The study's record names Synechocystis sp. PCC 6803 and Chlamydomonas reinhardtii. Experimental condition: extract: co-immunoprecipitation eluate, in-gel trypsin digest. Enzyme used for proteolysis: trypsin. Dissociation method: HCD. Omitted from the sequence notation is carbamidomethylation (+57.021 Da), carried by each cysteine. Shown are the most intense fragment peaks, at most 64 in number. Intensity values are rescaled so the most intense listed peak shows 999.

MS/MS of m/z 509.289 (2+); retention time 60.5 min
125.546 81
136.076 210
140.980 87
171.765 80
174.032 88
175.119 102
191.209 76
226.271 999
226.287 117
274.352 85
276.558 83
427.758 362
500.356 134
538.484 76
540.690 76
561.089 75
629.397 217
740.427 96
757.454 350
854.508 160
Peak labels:
* 175.119 = y1
* 500.356 = y4
* 629.397 = y5
* 757.454 = y6
* 854.508 = y7
* 427.758 = y7^2+
* 740.427 = y6-NH3
* 136.076 = Y immonium
Best match: YPQEIVLR
Estimated confidence: 99%
Modified residues: none
Chemical formula: C47H76N12O13
Bond coverage: 5 of 7
Protein match: Centrosomal protein of 104 kDa (CHLRE_10g431150v5, A0A2K3D9W0)
Protein positions: 47-54
Precursor neutral mass: 1016.563 Da
Order not fixed by the main ion series: I5-L7